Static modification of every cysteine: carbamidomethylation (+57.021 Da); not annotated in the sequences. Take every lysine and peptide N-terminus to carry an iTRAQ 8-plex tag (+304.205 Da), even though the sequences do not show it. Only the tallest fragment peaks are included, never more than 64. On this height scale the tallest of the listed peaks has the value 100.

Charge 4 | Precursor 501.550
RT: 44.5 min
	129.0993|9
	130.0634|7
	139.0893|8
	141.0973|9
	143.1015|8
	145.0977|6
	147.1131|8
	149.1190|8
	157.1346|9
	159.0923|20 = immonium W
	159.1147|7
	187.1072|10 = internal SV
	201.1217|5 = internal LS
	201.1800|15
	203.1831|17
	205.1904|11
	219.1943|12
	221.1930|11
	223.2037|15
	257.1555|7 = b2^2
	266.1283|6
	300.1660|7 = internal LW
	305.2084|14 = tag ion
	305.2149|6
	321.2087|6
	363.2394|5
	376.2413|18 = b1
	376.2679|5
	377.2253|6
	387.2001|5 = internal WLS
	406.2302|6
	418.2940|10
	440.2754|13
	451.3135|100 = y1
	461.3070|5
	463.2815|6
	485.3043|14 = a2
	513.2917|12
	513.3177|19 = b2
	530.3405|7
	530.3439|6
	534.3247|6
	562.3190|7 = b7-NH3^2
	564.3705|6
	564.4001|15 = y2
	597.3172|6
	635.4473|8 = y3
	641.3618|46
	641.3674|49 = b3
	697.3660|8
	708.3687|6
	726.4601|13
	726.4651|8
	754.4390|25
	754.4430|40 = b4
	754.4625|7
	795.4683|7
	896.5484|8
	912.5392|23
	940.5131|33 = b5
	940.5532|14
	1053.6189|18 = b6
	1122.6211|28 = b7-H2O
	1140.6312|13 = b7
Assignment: AHQLWLSVEALK, probability 99%
Modifications: only the fixed ones
Molecular formula: C79[13C]14H151N23[15N]2O23
Protein match: MICOS complex subunit MIC60 (IMMT, A0ABI7VZU1)
Taxon: Felis catus
Observed mass: 2002.171 Da

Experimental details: Sample species: Felis catus. Sample conditions: time: 7 days post-infection. Enzyme used for proteolysis: trypsin. Instrument of acquisition: TripleTOF 5600.